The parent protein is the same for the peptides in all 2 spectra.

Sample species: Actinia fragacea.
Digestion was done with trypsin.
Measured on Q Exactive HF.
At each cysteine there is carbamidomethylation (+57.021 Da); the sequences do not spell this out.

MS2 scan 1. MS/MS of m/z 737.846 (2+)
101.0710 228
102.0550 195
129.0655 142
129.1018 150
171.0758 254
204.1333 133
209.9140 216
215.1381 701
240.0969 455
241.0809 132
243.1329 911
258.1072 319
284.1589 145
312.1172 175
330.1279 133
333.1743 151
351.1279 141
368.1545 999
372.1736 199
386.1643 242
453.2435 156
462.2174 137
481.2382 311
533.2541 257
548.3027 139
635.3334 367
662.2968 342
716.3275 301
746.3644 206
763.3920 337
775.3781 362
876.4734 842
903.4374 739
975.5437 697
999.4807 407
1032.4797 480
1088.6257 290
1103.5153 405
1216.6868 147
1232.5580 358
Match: LEEAEGALEAEEGK
Assignment confidence: very high
Annotation: 102.0550 (immonium E) | 129.1018 (y1-H2O) | 204.1333 (y2) | 215.1381 (a2) | 240.0969 (internal-AEG-H2O) | 243.1329 (b2) | 258.1072 (internal-AEG) | 312.1172 (internal-EEA-H2O) | 330.1279 (internal-EEA) | 333.1743 (y3) | 372.1736 (b3) | 462.2174 (y4) | 533.2541 (y5) | 662.2968 (y6) | 775.3781 (y7) | 903.4374 (y9) | 1032.4797 (y10) | 1103.5153 (y11) | 1232.5580 (y12)

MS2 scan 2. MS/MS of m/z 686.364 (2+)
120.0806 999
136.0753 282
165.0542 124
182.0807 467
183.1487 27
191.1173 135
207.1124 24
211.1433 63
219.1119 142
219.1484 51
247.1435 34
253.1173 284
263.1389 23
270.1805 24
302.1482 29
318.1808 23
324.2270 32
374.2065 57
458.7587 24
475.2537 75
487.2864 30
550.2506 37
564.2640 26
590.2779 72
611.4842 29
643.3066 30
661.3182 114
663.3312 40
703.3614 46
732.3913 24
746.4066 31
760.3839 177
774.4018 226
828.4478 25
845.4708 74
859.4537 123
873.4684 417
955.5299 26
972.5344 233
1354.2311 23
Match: LPIYTDAVVFAY
Assignment confidence: very high
Annotation: 120.0806 (immonium F) | 136.0753 (immonium Y) | 182.0807 (y1) | 183.1487 (a2) | 191.1173 (internal-FA-CO) | 211.1433 (b2) | 219.1119 (internal-FA) | 219.1484 (internal-VF-CO) | 247.1435 (internal-VF) | 253.1173 (y2) | 270.1805 (internal-AVV) | 318.1808 (internal-VFA) | 324.2270 (b3) | 374.2065 (internal-PIY) | 475.2537 (internal-PIYT) | 487.2864 (b4) | 590.2779 (internal-PIYTD) | 661.3182 (internal-PIYTDA) | 703.3614 (b6) | 746.4066 (a7) | 774.4018 (b7) | 845.4708 (a8) | 873.4684 (b8) | 972.5344 (b9)

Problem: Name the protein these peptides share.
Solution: Myosin heavy chain, striated muscle-like isoform X1 (LOC116299520, A0A6P8IE54, Actinia tenebrosa).